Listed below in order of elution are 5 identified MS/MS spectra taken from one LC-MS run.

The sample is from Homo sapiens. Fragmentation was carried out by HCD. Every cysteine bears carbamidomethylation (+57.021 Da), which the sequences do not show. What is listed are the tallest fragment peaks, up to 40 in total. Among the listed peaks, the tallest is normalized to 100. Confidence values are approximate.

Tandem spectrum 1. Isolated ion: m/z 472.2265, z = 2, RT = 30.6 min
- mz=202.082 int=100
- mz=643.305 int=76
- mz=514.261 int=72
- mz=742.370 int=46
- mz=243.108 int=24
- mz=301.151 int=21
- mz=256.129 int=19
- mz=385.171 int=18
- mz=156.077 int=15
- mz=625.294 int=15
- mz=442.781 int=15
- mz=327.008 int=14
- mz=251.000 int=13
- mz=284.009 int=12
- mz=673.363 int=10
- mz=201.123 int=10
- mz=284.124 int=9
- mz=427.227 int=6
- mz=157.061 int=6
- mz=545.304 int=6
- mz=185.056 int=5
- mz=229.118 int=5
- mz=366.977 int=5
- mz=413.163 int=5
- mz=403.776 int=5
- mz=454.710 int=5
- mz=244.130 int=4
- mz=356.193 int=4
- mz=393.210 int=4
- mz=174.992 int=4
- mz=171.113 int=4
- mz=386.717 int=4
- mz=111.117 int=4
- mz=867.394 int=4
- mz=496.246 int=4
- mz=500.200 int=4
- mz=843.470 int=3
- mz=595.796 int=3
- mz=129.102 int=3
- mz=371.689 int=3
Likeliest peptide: SNVESALSH
Est. probability: 99%
Mass error: -2.4 ppm
Species: Homo sapiens
Order taken from the database: S1-N2
Fragment ions:
y1	156.08
y2	243.11
y3	356.19
y4	427.23
y5	514.26
y6	643.31
y7	742.37
y7^2	371.69
b2	202.08
b3	301.15
y5-H2O	496.25
y6-H2O	625.29
b2-NH3	185.06
b3-NH3	284.12
b4-NH3	413.16
b5-NH3	500.20
internal LS	201.12
internal VE	229.12

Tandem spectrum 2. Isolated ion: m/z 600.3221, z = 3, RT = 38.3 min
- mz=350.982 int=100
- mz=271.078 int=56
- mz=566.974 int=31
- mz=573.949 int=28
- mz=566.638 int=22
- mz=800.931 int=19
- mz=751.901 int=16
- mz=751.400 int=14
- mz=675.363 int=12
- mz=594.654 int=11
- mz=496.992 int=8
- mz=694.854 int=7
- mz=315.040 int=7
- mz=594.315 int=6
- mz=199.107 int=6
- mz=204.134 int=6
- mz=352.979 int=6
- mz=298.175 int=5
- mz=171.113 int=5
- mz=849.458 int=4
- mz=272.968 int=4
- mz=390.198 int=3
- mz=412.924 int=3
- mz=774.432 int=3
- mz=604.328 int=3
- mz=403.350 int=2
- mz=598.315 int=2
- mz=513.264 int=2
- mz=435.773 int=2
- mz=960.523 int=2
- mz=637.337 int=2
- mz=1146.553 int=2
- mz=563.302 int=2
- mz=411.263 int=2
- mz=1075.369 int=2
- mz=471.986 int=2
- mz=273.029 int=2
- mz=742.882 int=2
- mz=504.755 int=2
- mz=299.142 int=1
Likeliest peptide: TPVLDKGQGEVATIAN[Deamidated]GK
Est. probability: 99%
Mass error: -1.5 ppm
Species: Homo sapiens
Order taken from the database: K6-E10, T13-I14, A15-N16, G17-K18
Fragment ions:
y2	204.13
y4	390.20
y6	604.33
y7	675.36
y8	774.43
y13^2	637.34
y14^2	694.85
y15^2	751.40
y16^2	800.93
y17^2	849.46
y17^3	566.64
b2	199.11
b3	298.18
b4	411.26
b10^2	513.26
b12^2	598.32
y15-NH3^2	742.88
b10-NH3^2	504.76
a2	171.11
precursor-H2O^3	594.32
precursor-NH3^3	594.65
y17^3+i	566.97
y15^2+i	751.90

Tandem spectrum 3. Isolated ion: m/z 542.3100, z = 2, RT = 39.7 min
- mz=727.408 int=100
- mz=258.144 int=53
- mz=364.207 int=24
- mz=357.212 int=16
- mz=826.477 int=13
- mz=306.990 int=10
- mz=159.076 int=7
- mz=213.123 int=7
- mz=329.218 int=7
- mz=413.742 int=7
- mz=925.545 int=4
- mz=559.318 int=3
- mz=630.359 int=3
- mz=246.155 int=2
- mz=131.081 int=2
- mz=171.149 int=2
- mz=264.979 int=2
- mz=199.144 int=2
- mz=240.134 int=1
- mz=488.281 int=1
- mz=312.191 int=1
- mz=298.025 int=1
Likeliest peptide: SAVVPAALEAR
Est. probability: 99%
Mass error: -2.7 ppm
Species: Homo sapiens
Order taken from the database: S1-A2, L8-E9, A10-R11
Fragment ions:
y2	246.16
y4	488.28
y5	559.32
y6	630.36
y7	727.41
y7^2	364.21
y8	826.48
y8^2	413.74
y9	925.55
b2	159.08
b3	258.14
b4	357.21
b3-H2O	240.13
a2	131.08
a4	329.22
internal VV-CO	171.15
internal VV	199.14

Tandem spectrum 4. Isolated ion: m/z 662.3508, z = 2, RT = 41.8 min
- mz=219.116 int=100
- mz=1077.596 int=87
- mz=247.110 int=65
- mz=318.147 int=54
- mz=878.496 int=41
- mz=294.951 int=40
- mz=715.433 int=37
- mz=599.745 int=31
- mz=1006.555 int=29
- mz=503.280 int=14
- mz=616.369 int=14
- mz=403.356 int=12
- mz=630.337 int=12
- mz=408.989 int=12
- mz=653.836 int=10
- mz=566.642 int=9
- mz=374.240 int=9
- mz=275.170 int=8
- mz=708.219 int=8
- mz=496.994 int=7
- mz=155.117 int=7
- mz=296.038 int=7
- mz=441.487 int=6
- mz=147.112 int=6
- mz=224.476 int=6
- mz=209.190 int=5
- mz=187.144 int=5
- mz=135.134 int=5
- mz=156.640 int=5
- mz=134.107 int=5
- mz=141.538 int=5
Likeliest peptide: M[Oxidation]VAQYVLEVQK
Est. probability: 99%
Mass error: -2.5 ppm
Species: Homo sapiens
Order taken from the database: M1-V2
Fragment ions:
y1	147.11
y2	275.17
y3	374.24
y4	503.28
y5	616.37
y6	715.43
y7	878.50
y8	1006.56
y9	1077.60
b2	247.11
b3	318.15
a2	219.12
precursor-NH3^2	653.84

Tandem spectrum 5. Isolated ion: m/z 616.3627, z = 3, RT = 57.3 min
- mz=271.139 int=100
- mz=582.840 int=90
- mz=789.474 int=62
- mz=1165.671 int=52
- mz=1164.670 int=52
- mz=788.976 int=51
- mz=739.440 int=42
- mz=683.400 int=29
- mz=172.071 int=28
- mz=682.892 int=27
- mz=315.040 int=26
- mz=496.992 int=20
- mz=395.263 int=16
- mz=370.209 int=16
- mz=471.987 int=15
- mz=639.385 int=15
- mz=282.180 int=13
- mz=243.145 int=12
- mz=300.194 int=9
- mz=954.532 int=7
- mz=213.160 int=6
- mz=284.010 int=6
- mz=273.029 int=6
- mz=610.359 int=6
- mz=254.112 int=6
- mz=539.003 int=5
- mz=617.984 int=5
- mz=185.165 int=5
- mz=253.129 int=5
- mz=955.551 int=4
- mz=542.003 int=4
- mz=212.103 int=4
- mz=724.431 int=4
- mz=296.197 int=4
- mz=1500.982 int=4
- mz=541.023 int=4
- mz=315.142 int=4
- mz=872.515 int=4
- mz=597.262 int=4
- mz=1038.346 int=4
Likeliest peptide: NGVVISIPLTETVVLHR
Est. probability: 90%
Mass error: -0.7 ppm
Species: Homo sapiens
Order taken from the database: N1-G2, P8-L9, T10-R17
Fragment ions:
y8	954.53
y10	1164.67
y10^2	582.84
y11^2	639.39
y12^2	682.89
y13^2	739.44
y14^2	788.98
b2	172.07
b3	271.14
b4	370.21
b7	683.40
b3-H2O	253.13
b3-NH3	254.11
a3	243.15
precursor-H2O^3	610.36
internal VI-CO	185.17
internal VI	213.16
internal VIS-H2O	282.18
internal VIS	300.19
y14^2+i	789.47
y10+i	1165.67